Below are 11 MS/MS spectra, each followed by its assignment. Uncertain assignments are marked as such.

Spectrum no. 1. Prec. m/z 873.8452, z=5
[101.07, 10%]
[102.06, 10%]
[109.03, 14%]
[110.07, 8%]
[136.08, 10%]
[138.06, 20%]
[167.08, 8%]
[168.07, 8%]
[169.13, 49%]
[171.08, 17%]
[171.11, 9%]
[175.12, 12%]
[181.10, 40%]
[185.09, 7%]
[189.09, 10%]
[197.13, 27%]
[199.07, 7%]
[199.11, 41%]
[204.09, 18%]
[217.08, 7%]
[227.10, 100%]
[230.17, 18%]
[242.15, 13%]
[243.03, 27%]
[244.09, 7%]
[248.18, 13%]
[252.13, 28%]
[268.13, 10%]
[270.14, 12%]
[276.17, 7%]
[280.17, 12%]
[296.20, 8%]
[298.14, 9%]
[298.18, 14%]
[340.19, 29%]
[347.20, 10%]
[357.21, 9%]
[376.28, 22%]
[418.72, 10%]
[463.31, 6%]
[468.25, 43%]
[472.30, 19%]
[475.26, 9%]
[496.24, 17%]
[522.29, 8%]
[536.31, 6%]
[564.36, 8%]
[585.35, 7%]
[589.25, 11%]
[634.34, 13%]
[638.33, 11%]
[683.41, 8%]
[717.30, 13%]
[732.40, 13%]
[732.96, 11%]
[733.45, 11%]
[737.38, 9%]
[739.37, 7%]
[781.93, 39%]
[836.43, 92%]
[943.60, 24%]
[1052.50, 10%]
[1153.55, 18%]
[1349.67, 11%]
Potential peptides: not identified

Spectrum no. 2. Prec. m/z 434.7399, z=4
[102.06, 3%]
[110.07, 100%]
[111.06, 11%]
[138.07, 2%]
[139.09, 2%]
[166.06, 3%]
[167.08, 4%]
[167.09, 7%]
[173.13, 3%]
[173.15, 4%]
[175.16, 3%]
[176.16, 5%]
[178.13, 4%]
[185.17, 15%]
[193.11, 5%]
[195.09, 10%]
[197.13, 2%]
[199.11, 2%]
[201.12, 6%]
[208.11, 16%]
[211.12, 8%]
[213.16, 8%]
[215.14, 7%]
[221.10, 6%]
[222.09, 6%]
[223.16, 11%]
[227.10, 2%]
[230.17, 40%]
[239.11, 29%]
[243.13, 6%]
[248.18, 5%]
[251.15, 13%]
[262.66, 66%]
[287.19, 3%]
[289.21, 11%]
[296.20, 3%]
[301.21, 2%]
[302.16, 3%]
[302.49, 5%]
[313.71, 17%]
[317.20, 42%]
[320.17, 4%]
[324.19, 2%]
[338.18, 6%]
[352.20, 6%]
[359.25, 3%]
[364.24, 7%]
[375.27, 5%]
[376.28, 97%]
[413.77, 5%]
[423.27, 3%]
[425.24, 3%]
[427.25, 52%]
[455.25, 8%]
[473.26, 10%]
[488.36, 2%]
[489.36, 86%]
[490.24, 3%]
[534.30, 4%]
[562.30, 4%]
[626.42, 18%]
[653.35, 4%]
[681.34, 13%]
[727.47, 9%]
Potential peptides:
  [TMT6plex]-SSS[Phospho]PELVTHLK[TMT6plex] (very likely)
  [TMT6plex]-SS[Phospho]SPELVTHLK[TMT6plex] (long shot)
Ions assigned for the leading candidate: imm E 102.06, imm H 110.07, internal-VT-CO 173.13, internal-LV-CO 185.17, internal-PE-CO 199.11, internal-VT 201.12, internal-TH-CO 211.12, internal-LV 213.16, internal-EL-CO 215.14, internal-TH-H2O 221.10, internal-HL-CO 223.16, internal-PE 227.10, intact tag 230.17, internal-TH 239.11, internal-EL 243.13, internal-HL 251.15, a1 289.21, y3²⁺ 313.71, b1 317.20, internal-VTH-H2O 320.17, internal-VTH 338.18, internal-THL 352.20, y1-NH3 359.25, y4²⁺ 364.24, y1 376.28, y5²⁺ 413.77, b3-H3PO4 473.26, y2 489.36, y3 626.42, y4 727.47

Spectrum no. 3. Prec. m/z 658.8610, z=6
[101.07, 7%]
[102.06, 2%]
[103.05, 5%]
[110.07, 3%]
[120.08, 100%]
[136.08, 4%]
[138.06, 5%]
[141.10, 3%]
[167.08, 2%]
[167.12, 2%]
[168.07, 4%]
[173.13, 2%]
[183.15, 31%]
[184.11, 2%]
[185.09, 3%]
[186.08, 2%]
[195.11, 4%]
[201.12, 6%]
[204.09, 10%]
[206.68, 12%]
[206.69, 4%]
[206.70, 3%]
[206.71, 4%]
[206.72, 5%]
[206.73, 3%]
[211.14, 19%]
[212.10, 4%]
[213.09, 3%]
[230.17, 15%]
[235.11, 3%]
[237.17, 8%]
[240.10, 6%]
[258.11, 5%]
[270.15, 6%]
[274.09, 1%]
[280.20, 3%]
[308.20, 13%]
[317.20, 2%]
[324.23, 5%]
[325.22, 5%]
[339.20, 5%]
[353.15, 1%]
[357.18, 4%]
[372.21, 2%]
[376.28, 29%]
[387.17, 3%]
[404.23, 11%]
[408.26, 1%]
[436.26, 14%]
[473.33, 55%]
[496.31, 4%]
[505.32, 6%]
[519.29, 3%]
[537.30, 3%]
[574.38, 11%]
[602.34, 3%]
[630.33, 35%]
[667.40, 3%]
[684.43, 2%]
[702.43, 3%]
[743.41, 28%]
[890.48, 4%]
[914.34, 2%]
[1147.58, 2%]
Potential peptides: no peptide assigned

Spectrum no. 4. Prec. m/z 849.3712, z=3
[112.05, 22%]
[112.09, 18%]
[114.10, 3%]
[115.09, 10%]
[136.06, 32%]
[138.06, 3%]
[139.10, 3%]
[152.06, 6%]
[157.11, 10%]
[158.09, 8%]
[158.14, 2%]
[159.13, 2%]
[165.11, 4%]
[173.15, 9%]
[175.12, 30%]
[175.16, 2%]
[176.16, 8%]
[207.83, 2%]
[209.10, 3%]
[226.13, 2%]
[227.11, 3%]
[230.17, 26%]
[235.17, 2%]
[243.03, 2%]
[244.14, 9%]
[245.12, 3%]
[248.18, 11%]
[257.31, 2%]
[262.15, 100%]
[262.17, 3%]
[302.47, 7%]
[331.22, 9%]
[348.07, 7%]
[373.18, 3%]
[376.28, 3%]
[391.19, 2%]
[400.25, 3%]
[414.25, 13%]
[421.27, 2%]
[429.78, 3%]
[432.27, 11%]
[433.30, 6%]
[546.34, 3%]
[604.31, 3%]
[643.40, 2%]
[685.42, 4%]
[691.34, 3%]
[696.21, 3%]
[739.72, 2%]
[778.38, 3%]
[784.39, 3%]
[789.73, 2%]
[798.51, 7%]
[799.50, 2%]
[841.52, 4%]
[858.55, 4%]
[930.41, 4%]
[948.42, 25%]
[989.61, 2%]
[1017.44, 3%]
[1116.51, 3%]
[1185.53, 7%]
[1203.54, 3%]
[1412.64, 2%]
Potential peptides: not identified

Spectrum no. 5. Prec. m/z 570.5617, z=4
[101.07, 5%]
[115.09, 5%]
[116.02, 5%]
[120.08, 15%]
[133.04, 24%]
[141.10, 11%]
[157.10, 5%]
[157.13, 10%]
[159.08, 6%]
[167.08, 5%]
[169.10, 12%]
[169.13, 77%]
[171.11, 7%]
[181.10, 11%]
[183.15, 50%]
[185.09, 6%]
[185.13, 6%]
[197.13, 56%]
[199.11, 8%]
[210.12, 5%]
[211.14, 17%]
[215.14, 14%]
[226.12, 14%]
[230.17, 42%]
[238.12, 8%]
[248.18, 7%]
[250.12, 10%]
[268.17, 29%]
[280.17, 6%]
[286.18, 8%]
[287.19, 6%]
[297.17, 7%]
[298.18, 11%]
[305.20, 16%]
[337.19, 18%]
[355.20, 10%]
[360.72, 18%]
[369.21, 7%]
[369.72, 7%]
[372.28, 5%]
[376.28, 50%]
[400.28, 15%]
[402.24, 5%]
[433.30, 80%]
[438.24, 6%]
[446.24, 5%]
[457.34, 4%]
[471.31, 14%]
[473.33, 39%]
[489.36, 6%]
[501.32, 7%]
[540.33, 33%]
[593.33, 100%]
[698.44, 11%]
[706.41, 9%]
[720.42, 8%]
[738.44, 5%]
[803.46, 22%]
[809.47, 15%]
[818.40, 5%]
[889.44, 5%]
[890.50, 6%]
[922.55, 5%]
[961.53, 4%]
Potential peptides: unassigned

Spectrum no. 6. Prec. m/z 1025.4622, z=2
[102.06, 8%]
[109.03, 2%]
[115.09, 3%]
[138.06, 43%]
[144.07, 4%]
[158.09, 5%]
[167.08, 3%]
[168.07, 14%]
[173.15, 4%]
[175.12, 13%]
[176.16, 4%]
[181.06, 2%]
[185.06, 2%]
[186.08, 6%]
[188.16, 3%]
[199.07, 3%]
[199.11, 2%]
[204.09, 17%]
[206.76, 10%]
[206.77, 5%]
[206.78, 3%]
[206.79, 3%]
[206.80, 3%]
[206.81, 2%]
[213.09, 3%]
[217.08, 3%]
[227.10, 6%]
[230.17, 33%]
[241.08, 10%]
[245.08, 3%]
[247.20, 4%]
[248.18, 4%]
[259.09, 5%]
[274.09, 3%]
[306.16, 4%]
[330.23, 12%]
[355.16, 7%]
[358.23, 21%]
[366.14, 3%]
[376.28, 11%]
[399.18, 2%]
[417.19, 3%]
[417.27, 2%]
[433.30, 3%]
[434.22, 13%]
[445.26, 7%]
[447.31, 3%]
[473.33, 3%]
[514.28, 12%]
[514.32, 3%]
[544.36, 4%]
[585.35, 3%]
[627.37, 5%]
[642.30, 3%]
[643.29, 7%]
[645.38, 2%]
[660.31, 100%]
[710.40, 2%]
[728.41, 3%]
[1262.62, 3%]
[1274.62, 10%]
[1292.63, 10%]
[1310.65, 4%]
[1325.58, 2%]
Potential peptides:
  [TMT6plex]-QSS[Phospho]LTFQSSDPEQMR (likely)
  [TMT6plex]-QSSLT[Phospho]FQSSDPEQMR (long shot)
Ions assigned for the leading candidate: imm E 102.06, y1-NH3 158.09, y1 175.12, internal-PE-CO 199.11, internal-DP 213.09, internal-PE 227.10, intact tag 230.17, y2 306.16, a1 330.23, internal-PEQ 355.16, b1 358.23, y3-NH3 417.19, a2 417.27, y3 434.22, b2 445.26, b3-H3PO4 514.28, b4-H3PO4 627.37, y5-H2O 642.30, y5-NH3 643.29, y5 660.31, b5-H3PO4 728.41, b10-H3PO4 1292.63, y11 1325.58

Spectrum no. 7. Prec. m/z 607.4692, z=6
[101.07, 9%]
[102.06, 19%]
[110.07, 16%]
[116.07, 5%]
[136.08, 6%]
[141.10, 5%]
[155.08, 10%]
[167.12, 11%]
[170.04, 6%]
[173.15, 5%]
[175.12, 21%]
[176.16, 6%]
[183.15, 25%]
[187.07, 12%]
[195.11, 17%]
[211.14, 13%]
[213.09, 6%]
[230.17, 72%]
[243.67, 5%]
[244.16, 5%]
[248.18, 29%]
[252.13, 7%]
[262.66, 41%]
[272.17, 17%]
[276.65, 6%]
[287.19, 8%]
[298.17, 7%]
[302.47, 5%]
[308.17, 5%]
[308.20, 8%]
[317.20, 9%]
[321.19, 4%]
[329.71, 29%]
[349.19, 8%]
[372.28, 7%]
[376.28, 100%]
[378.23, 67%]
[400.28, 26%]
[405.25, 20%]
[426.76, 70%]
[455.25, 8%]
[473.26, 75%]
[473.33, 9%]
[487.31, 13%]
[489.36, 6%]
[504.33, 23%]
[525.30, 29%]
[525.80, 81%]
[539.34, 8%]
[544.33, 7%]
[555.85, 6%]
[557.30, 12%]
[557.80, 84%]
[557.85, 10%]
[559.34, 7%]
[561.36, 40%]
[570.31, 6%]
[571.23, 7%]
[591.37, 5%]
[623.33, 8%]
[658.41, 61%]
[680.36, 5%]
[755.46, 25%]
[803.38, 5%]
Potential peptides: unidentified

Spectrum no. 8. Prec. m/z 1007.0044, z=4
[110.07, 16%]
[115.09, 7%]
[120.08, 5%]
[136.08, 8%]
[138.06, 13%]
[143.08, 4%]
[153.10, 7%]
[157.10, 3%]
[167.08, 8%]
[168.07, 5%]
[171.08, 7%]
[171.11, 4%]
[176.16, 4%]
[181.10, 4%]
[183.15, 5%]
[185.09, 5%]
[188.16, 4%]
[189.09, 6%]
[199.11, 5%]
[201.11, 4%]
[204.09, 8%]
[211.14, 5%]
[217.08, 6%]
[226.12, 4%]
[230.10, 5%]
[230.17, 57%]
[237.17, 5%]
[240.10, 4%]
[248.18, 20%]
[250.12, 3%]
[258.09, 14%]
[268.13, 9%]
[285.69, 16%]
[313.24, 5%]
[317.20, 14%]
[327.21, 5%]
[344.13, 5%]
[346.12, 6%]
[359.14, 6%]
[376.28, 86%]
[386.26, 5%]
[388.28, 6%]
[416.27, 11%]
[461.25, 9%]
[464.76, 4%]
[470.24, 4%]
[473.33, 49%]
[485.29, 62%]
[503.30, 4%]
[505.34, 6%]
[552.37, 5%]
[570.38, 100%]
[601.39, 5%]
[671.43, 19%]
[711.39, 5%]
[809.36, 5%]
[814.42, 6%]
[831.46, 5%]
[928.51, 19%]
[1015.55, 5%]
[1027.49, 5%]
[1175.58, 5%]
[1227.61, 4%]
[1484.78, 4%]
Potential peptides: not identified

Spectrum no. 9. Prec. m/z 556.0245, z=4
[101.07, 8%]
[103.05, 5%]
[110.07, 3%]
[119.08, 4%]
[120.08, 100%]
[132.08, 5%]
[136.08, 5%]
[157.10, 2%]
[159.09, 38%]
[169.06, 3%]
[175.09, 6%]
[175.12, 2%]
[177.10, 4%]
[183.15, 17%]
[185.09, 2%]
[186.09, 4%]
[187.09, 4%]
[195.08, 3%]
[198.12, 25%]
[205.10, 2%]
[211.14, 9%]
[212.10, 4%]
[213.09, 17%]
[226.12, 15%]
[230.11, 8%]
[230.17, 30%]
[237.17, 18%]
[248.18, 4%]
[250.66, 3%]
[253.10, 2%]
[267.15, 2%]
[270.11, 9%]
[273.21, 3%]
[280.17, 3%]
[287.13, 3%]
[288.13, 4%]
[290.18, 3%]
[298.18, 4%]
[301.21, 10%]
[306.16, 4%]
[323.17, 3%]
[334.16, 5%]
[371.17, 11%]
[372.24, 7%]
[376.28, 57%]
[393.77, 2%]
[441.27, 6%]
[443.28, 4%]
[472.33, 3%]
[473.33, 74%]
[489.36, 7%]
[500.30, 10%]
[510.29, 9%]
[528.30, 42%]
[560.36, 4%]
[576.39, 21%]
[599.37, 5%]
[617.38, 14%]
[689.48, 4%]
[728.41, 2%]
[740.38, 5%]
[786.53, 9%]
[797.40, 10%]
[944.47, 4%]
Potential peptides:
  [TMT6plex]-AASS[Phospho]PDGFFWTQGSPK[TMT6plex] (toss-up)
  [TMT6plex]-AAS[Phospho]SPDGFFWTQGSPK[TMT6plex] (toss-up)
Ions assigned for the leading candidate: imm Q 101.07, imm F 120.08, internal-SP-CO 157.10, imm W 159.09, internal-GF-CO 177.10, internal-SP 185.09, internal-QG 186.09, internal-GF 205.10, internal-TQ-H2O 212.10, internal-PD 213.09, internal-TQ 230.11, intact tag 230.17, y2²⁺ 237.17, internal-PDG 270.11, a1 273.21, internal-TQG 287.13, internal-WT 288.13, b1 301.21, internal-FW-CO 306.16, internal-FW 334.16, b2 372.24, y1 376.28, b3-H2O 441.27, y2 473.33, b4-H3PO4 528.30, y3 560.36, y4-H2O 599.37, y4 617.38, y5-NH3 728.41, b6-H3PO4 740.38, b7-H3PO4 797.40, b8-H3PO4 944.47

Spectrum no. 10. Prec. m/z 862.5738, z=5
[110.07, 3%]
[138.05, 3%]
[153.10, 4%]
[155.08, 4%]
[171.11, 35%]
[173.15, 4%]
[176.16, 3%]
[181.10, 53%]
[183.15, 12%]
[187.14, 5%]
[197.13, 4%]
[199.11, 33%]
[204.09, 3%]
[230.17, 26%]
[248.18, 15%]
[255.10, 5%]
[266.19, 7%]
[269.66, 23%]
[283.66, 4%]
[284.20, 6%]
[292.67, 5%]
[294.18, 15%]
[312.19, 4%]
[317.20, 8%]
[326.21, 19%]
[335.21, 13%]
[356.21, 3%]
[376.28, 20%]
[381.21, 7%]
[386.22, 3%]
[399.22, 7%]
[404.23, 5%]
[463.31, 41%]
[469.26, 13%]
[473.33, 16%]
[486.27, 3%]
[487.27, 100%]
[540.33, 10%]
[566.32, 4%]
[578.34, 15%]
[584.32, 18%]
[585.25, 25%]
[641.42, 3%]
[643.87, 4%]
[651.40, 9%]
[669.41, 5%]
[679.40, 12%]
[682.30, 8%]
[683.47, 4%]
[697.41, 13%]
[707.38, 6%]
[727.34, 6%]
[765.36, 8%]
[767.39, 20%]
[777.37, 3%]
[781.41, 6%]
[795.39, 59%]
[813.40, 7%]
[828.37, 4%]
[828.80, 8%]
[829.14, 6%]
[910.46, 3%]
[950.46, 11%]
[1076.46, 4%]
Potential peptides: unassigned

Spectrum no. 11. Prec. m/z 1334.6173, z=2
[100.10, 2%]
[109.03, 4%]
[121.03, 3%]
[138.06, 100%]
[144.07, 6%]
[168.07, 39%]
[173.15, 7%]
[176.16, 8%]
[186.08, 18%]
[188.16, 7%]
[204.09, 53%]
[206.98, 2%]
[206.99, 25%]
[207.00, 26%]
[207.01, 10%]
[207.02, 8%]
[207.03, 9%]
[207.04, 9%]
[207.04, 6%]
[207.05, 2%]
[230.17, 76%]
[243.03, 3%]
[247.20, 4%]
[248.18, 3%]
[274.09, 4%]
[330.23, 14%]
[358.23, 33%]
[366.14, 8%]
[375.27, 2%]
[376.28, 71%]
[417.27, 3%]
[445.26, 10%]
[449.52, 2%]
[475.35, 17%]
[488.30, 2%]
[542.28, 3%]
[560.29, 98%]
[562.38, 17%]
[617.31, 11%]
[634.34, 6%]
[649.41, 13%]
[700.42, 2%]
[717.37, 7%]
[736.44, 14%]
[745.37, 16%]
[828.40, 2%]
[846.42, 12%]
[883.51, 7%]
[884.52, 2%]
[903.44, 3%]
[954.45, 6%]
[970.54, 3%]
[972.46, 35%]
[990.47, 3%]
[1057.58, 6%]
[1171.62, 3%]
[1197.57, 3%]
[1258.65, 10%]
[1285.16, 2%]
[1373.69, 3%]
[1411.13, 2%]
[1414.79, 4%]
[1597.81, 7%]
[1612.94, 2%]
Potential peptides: unidentified

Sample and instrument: Derived from Homo sapiens. The instrument in this experiment was Q Exactive.